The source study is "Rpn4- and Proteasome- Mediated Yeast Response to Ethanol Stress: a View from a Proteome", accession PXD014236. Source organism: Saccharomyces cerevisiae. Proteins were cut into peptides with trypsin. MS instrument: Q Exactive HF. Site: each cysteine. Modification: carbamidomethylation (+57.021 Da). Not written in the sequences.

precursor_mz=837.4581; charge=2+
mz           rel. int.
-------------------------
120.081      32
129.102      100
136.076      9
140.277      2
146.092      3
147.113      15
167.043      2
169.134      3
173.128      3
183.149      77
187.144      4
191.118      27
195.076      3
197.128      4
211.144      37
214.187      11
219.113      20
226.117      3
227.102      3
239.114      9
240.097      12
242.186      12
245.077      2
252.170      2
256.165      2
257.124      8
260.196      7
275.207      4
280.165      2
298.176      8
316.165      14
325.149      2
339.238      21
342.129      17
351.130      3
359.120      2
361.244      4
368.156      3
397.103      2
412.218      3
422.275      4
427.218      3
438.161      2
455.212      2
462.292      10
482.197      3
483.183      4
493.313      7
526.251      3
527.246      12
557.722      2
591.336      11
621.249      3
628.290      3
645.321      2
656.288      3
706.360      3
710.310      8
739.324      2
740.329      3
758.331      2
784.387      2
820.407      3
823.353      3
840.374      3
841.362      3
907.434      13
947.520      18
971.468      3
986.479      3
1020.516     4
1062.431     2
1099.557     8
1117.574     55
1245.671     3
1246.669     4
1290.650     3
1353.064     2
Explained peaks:
147.113 y1 +K
260.196 y2 +L
361.244 y3 +T
462.292 y4 +T
591.336 y5 +E
706.360 y6 +D
820.407 y7 +N
907.434 y8 +S
1020.516 y9 +I
1117.574 y10 +P
1245.671 y11 +K
219.113 b2 +AF
316.165 b3 +P
129.102 y1-H2O
242.186 y2-H2O
1099.557 y10-H2O
191.118 a2
280.165 internal-PIS-H2O
298.176 internal-PIS
339.238 internal-PIK
359.120 internal-NDE
412.218 internal-PISN
527.246 internal-PISND
656.288 internal-PISNDE
120.081 imm(F)
1246.669 y11+i
Ranking:
- AFPIKPISNDETTLK, probability 99%
Cleavages seen: 13 of 14
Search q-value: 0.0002
Organism: Saccharomyces cerevisiae
Termini: one end was not made by the enzyme
Order taken from the database: A1-F2